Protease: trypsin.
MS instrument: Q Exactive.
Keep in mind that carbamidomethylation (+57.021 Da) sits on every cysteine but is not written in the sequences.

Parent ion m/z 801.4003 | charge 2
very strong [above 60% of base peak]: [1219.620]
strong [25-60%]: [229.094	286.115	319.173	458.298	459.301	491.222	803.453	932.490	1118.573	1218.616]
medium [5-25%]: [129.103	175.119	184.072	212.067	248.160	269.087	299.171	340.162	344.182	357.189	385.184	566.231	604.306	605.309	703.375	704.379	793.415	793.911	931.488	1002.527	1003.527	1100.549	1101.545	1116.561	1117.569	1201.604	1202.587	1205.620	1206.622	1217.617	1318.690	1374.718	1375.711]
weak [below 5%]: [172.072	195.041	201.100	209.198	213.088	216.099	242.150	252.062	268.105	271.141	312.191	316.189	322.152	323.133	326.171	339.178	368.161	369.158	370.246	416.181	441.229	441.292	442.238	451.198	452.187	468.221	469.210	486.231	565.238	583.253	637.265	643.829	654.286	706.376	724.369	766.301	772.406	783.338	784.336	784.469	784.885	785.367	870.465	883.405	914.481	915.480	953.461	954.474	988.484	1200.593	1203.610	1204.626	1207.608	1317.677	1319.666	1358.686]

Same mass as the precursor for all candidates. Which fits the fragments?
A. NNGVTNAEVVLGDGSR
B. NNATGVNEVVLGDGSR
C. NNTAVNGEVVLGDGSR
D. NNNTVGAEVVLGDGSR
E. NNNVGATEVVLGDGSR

Select A (NNGVTNAEVVLGDGSR).

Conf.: 0.99
Assignments:
175.12	y1
319.17	y3
491.22	y5
604.31	y6
703.38	y7
931.49	y9
1002.53	y10
1116.56	y11
1217.62	y12
229.09	b2
286.12	b3
385.18	b4
486.23	b5
1200.59	y12-NH3
212.07	b2-NH3
268.11	b3-H2O
269.09	b3-NH3
368.16	b4-NH3
468.22	b5-H2O
469.21	b5-NH3
583.25	b6-NH3
654.29	b7-NH3
201.10	a2
357.19	a4
271.14	internal NGV
416.18	internal TNAE